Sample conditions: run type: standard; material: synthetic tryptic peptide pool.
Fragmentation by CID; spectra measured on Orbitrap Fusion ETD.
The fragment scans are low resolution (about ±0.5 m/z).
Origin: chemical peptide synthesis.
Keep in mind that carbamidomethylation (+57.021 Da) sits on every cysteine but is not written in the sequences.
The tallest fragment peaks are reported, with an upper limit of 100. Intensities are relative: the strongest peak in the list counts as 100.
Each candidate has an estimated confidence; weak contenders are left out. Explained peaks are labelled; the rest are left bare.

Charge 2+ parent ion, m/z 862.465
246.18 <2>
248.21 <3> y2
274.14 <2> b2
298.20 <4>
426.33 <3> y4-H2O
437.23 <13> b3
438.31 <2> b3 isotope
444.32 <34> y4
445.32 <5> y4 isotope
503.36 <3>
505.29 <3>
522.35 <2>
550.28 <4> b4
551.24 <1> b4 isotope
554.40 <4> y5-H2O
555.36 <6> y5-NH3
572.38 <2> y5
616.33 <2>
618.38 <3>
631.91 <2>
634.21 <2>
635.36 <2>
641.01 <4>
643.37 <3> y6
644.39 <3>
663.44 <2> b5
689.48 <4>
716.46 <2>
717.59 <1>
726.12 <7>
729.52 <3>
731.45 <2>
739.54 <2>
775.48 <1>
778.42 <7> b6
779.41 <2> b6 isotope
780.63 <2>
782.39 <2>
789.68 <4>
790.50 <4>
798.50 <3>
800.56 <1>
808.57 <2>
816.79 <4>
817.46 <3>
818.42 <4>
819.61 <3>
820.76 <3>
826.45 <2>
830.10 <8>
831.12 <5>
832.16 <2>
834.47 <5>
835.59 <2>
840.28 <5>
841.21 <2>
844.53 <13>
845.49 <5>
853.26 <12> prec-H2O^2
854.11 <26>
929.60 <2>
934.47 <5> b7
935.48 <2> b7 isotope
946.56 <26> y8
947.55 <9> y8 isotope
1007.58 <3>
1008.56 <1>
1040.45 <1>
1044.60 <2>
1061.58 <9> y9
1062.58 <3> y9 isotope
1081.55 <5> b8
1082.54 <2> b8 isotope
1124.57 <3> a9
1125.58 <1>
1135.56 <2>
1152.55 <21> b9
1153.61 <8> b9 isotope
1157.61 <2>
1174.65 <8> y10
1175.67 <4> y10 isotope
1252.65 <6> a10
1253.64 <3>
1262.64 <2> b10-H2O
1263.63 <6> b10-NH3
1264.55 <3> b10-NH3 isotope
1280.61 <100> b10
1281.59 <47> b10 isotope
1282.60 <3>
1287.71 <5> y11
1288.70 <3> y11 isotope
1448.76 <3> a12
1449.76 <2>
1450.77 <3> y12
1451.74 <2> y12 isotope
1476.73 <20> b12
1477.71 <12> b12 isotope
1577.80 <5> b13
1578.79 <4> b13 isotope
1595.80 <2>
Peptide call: CLYLLDRFAQPVTK [very high, 99%]
Molecular formula: C79H126N20O21S; Monoisotopic mass: 1722.9127 Da; Cleavages seen: 11 of 13; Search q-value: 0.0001; Precursor neutral mass: 1722.915 Da; Stretches of unproven order: C1-L2, P11-V12